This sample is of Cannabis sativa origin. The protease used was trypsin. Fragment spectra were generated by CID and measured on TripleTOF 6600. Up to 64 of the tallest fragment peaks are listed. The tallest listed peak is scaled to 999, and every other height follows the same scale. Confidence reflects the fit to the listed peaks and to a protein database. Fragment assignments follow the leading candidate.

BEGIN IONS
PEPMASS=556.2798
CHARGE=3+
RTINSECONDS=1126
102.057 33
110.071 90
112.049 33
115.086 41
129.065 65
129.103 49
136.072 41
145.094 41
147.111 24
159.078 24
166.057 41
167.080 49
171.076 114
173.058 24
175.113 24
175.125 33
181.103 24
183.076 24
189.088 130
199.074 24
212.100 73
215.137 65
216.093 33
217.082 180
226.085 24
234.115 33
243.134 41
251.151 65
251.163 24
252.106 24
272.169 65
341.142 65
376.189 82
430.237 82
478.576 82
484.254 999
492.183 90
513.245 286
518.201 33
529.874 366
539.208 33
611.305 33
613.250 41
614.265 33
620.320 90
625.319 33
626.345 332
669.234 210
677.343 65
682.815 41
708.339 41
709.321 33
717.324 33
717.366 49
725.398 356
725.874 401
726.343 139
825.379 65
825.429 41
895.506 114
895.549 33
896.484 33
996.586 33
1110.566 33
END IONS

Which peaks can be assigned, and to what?
376.19 y3 +NSR
513.25 y4 +H
626.35 y5 +I
725.40 y6 +V
895.51 y8 +GI
620.32 y11(2+) +ENT
677.34 y12(2+) +N
725.87 y13(2+) +P
217.08 b2 +TD
611.31 y11-H2O(2+)
717.37 y13-NH3(2+)
199.07 b2-H2O
539.21 b5-H2O
189.09 a2
341.14 internal PNE
613.25 internal PNENTG
110.07 imm H

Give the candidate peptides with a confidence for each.
  TDPNENTGIVIHNSR - high

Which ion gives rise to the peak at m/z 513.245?
m/z 513.245 is due to y4, that is, the last 4 residues (HNSR), charge 1+.

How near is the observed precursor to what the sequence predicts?
Against the calculated m/z of 556.2763, the error is +6.3 ppm.